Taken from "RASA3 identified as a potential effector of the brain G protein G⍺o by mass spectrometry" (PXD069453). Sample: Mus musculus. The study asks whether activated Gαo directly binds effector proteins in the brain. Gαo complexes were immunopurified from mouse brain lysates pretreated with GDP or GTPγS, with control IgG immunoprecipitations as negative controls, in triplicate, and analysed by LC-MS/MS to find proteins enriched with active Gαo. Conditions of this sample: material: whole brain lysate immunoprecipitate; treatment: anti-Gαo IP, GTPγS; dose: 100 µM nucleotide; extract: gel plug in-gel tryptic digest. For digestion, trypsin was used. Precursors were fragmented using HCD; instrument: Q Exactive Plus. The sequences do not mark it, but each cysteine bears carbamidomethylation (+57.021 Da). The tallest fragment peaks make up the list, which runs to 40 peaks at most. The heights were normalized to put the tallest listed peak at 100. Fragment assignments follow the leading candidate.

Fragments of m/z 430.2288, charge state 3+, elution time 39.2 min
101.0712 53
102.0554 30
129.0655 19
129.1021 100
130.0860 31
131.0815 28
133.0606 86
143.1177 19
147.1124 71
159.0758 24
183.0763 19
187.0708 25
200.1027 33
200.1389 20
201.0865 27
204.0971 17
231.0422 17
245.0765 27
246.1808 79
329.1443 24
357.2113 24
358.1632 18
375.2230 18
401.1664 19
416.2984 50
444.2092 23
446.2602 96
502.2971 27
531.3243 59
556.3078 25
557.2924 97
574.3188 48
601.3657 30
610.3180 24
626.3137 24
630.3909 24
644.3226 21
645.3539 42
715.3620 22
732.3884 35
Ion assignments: 101.0712 = Q immonium, 102.0554 = E immonium, 129.1021 = y1-H2O, 130.0860 = y1-NH3, 131.0815 = SA-CO internal, 147.1124 = y1, 159.0758 = SA internal, 183.0763 = AE-H2O internal, 200.1027 = AQ internal, 200.1389 = b2, 201.0865 = AE internal, 245.0765 = DE internal, 246.1808 = y2, 329.1443 = QAE internal, 357.2113 = y3-H2O, 358.1632 = DEL internal, 375.2230 = y3, 444.2092 = b4, 446.2602 = y4, 556.3078 = y5-H2O, 557.2924 = b5, 574.3188 = y5, 626.3137 = b6-H2O, 644.3226 = b6, 645.3539 = y6, 715.3620 = b7, 732.3884 = y7
Call: AKDELSAQAEVK [99%]
Modified residues: none
Precursor mass error: -1.9 ppm
Bonds covered: 9 of 11
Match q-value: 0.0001
Protein: Spectrin beta chain (Sptbn2, Q68FG2)
Residues: 1617-1628
Protein's organism: Mus musculus